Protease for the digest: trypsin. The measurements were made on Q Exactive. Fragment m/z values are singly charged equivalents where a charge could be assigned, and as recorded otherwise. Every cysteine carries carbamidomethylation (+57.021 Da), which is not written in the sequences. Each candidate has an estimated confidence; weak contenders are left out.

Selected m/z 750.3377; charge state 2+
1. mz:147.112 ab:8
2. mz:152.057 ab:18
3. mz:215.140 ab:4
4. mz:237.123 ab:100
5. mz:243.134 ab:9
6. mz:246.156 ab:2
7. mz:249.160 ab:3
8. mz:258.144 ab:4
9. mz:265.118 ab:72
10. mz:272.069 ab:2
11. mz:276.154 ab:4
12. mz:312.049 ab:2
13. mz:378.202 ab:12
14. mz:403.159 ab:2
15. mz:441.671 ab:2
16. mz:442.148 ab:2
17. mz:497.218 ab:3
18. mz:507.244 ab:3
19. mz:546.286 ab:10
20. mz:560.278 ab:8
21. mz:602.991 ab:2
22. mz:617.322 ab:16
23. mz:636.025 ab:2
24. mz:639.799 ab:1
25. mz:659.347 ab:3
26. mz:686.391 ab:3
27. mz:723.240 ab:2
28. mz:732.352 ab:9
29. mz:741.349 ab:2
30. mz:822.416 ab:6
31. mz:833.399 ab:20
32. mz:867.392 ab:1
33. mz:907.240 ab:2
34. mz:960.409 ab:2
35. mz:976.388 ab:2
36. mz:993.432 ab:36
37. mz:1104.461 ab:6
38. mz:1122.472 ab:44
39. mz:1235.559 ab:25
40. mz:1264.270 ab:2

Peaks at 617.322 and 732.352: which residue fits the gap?
The step is 115.030; aspartate (D) has residue mass 115.027 and matches it.

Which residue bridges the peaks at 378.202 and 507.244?
The observed gap, 129.042, agrees with the residue mass of glutamate (E), 129.043.

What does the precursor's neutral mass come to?
1498.661 Da, from (m/z − 1.00728) × 2.

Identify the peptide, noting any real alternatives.
TYLECTDAGNVEK (near certain)

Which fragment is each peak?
{"y1": 147.112, "y2": 276.154, "y5": 546.286, "y6": 617.322, "y7": 732.352, "y8": 833.399, "y9": 993.432, "y9++": 497.218, "y10": 1122.472, "y11": 1235.559, "b2": 265.118, "b3": 378.202, "b4": 507.244, "y2-H2O": 258.144, "y10-H2O": 1104.461, "a2": 237.123, "internal-LE-CO": 215.140, "internal-LE": 243.134}

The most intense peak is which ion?
The ion a2 accounts for m/z 237.123: the first 2 residues (TY), charge 1+, minus CO.